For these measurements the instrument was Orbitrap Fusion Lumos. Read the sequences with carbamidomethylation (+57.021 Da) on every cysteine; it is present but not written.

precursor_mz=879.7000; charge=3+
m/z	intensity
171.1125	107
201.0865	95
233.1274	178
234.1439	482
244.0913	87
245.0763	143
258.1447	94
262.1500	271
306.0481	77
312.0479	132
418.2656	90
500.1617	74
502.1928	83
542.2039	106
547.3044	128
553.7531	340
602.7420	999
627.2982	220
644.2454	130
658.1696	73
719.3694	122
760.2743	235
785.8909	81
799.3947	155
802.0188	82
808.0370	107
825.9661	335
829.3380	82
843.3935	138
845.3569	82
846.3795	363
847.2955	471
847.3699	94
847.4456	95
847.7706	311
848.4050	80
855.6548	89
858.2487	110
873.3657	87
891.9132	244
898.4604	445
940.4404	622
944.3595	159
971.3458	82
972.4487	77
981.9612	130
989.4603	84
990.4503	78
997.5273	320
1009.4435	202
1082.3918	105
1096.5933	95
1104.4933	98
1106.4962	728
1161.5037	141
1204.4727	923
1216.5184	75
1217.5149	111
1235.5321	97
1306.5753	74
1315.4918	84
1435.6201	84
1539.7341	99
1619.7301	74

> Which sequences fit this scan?
VASMNSASLQDEAEPYDS[Phospho]DEAISK (99%)

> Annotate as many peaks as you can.
171.1125  b2
201.0865  internal EA
234.1439  y2
244.0913  internal QD
245.0763  internal DE
258.1447  b3
418.2656  y4
547.3044  y5
553.7531  y10-98(2+)
602.7420  y10(2+)
658.1696  internal PYDS[Phospho]D
829.3380  y7
843.3935  b9-18
846.3795  y8-98
847.3699  y8-98 M+1
944.3595  y8
972.4487  b10-17
989.4603  b10
990.4503  b10 M+1
1009.4435  y9-98
1104.4933  b11
1106.4962  y10-98
1204.4727  y10
1216.5184  b12-17
1217.5149  b12-17 M+1
1235.5321  y11-98
1306.5753  y12-98
1315.4918  y11-18
1435.6201  y13-98

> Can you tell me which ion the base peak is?
m/z 602.7420: y10(2+), the last 10 residues (PYDSDEAISK), charge 2+.